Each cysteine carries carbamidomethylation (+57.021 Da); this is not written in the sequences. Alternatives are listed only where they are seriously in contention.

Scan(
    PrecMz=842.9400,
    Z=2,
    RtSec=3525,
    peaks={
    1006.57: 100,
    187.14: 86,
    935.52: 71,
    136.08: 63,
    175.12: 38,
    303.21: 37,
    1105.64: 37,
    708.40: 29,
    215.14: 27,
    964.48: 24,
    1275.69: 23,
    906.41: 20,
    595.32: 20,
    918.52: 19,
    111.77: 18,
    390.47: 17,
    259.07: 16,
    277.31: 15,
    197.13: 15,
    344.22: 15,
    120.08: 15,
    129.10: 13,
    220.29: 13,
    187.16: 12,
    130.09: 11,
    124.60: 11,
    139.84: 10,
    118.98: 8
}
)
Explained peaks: imm(Y) 136.08, y1+ 175.12, a2+ 187.14, b2-H2O+ 197.13, b2+ 215.14, y2+ 303.21, y4+ 595.32, y5+ 708.40, y7+ 935.52, y8+ 1006.57, y9+ 1105.64
Candidates, best first: {"TLMSM[Oxidation]VANLLYEKR": "leaning", "TLM[Oxidation]SMVANLLYEKR": "doubtful"}
Organism: Homo sapiens; Neutral mass: 1683.865 Da

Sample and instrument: Species of origin: Homo sapiens. The data were collected using HCD fragmentation.